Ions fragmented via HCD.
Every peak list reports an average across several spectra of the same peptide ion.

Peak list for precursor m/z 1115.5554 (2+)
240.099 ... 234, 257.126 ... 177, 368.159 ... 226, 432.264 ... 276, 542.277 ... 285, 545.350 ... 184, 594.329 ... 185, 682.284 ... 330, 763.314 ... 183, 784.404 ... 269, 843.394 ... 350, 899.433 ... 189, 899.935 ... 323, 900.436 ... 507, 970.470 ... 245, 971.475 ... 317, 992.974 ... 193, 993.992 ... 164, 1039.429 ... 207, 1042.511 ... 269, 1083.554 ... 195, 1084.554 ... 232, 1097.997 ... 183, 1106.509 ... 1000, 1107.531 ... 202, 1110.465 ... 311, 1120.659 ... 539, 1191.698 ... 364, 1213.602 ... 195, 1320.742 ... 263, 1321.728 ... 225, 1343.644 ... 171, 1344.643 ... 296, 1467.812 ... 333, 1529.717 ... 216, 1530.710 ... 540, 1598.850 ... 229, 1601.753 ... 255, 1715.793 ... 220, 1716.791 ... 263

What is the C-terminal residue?
K, lysine.

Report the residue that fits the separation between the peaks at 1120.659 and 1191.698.
Taking the difference yields 71.039, in agreement with alanine (A), residue mass 71.037.

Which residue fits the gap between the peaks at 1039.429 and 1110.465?
Observed difference: 71.036. Matching residue: alanine (A). Residue mass: 71.037.

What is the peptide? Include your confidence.
1. KDMQEMFEAPVHLELWVK - very high

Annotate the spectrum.
432.26 is y3+, 545.35 is y4+, 763.31 is b6+, 843.39 is b14++, 899.94 is b15++, 900.44 is b15++ isotope, 992.97 is b16++, 1039.43 is b8+, 1042.51 is b17++, 1110.47 is b9+, 1120.66 is y9+, 1191.70 is y10+, 1320.74 is y11+, 1321.73 is y11+ isotope, 1467.81 is y12+, 1598.85 is y13+

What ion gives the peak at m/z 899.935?
The peak at m/z 899.935 is the ion b15++, which here means the first 15 residues (KDMQEMFEAPVHLEL), charge 2+.

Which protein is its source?
GTPase Era (era, P06616), residues 263 to 280.

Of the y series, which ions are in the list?
y3, y4, y9, y10, y11, y12 and y13.